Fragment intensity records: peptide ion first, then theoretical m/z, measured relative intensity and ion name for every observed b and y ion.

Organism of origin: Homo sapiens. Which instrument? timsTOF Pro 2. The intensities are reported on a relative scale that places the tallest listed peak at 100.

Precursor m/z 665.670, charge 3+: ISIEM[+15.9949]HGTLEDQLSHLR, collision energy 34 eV
512.294,100 y4;
703.363,76 y12 2+;
443.210,72 b8 2+;
625.378,71 y5;
314.207,63 b3;
941.460,58 y16 2+;
897.944,48 y15 2+;
910.946,47 b16 2+;
841.402,46 y14 2+;
1127.540,45 b10;
776.880,39 y13 2+;
885.413,38 b8;
1405.718,33 y12;
997.506,32 y8;
998.498,32 b9;
784.366,30 b7;
621.787,26 b11 2+;
868.464,26 y7;
753.437,11 y6

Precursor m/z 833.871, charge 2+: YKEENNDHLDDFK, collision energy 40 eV
893.364,100 b7;
294.181,42 y2;
1373.560,40 b11;
1246.533,34 y10;
409.208,34 y3;
1117.491,31 y9;
774.378,30 y6;
778.337,29 b6;
421.208,27 b3;
1003.448,27 y8;
524.235,26 y4;
637.319,22 y5;
1375.576,22 y11;
550.251,4 b4;
1143.506,3 b9;
889.405,3 y7

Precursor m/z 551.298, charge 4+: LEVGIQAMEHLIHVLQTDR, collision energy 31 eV
519.252,100 y4;
1094.632,65 y9;
746.390,64 y12 2+;
781.909,63 y13 2+;
731.405,61 y6;
632.336,57 y5;
930.991,56 y16 2+;
981.548,54 y8;
680.870,52 y11 2+;
868.464,34 y7;
845.938,32 y14 2+;
640.366,29 b6;
902.480,27 y15 2+;
1360.733,25 y11;
1231.691,20 y10;
980.525,14 y17 2+;
399.224,5 b4;
616.349,5 y10 2+

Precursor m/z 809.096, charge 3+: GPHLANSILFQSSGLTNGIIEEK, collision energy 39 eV
903.478,100 y8;
802.430,99 y7;
903.505,97 b9;
677.337,83 b7;
954.502,79 b19 2+;
790.421,65 b8;
688.388,53 y6;
676.852,47 b13 2+;
525.790,44 b10 2+;
688.357,42 y13 2+;
452.243,41 y8 2+;
1011.044,39 b20 2+;
633.336,36 b12 2+;
405.198,36 y3;
624.328,35 y12 2+;
897.960,34 b18 2+;
1016.562,33 y9;
589.819,32 b11 2+;
518.282,31 y4;
1073.584,29 y10;
395.714,28 b8 2+;
1247.648,27 y12;
1178.632,25 b11;
476.262,24 b5;
1160.616,24 y11;
631.366,23 y5;
918.491,23 y17 2+;
1075.566,18 b21 2+;
405.224,17 b4;
1050.573,7 b10;
975.513,3 y18 2+

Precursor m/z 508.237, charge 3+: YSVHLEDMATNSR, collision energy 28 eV
548.279,100 y5;
587.269,71 y10 2+;
600.314,48 b5;
262.151,47 y2;
487.230,44 b4;
844.384,43 b7;
477.242,42 y4;
679.319,35 y6;
680.320,30 y12 2+;
1036.473,26 y9;
975.424,26 b8;
794.346,20 y7;
376.194,18 y3;
1046.461,17 b9;
1173.532,17 y10;
923.389,9 y8